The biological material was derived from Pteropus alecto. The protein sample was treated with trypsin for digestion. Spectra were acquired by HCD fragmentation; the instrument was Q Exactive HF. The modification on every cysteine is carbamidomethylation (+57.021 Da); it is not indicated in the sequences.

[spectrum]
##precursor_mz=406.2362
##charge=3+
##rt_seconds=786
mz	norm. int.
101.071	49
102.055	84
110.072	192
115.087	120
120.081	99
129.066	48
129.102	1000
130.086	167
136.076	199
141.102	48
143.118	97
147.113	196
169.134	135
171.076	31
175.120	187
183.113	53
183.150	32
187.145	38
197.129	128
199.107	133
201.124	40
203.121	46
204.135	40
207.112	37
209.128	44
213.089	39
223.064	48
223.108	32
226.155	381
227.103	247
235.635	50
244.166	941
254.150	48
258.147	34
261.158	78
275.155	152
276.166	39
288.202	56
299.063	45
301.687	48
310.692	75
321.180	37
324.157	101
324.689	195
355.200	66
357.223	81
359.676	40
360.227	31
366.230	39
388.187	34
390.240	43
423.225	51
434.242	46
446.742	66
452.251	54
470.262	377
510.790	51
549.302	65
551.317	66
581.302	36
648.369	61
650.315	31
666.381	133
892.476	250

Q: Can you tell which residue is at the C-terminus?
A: Lysine, symbol K.

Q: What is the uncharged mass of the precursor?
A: It is 1215.687 Da, since (m/z − 1.00728) × 3 gives that value.

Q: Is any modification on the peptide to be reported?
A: None to report.

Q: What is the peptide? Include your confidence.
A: VPKPEPVPEPK, probability 0.99

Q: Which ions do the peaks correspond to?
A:
147.11	y1 +K
244.17	y2 +P
470.26	y4 +PE
235.64	y4²⁺
666.38	y6 +PV
892.48	y8 +PE
446.74	y8²⁺
510.79	y9²⁺ +K
197.13	b2 +VP
551.32	b5 +KPE
276.17	b5²⁺
648.37	b6 +P
324.69	b6²⁺
129.10	y1-H2O
130.09	y1-NH3
226.16	y2-H2O
355.20	y3-H2O
452.25	y4-H2O
169.13	a2
324.16	internal PEP
423.23	internal PEPV
549.30	internal PKPEP
102.06	Imm-E

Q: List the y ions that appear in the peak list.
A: y1, y2, y4, y6, y8 and y9.